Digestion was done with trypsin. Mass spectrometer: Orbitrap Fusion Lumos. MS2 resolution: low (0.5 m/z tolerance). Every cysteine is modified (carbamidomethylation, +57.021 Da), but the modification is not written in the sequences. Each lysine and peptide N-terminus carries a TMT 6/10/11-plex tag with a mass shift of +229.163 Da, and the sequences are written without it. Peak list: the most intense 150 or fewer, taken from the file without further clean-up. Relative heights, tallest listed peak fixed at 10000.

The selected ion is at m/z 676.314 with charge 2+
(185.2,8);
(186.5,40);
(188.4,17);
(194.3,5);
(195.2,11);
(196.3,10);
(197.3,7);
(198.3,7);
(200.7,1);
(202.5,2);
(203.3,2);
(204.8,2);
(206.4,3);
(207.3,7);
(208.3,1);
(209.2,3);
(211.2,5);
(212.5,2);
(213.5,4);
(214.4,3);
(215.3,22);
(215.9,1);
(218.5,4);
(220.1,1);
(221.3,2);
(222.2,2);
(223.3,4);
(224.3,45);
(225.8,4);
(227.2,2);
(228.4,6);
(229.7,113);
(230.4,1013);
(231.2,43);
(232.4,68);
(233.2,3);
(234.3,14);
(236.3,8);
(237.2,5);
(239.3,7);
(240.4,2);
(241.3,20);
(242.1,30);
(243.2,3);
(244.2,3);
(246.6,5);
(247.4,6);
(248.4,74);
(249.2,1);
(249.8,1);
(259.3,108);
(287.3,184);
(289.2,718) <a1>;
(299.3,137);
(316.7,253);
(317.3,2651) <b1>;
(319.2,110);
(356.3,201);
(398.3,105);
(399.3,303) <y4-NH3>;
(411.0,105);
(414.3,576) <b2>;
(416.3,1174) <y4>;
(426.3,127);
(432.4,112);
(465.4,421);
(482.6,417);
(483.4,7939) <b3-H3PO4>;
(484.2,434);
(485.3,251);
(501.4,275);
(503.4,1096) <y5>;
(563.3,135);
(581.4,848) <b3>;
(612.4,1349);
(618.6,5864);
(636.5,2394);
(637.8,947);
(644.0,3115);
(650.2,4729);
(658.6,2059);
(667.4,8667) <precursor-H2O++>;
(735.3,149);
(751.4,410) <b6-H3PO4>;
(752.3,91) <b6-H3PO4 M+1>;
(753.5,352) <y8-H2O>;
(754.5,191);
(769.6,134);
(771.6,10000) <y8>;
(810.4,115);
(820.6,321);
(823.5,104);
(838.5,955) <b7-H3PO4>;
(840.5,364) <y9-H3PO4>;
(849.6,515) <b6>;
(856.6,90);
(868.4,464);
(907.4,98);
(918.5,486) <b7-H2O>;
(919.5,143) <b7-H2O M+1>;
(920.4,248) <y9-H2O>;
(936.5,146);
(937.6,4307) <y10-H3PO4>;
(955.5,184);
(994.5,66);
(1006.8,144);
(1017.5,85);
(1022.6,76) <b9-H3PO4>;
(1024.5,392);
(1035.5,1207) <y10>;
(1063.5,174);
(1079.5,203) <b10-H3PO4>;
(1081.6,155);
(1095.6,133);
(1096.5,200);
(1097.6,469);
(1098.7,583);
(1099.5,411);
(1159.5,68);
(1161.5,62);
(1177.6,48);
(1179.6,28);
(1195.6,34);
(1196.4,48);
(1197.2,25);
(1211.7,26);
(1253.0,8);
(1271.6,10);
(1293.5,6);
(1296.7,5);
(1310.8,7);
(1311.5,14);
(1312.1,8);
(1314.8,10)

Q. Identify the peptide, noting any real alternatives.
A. {"SPS[Phospho]PGNSPSGR": "99%"}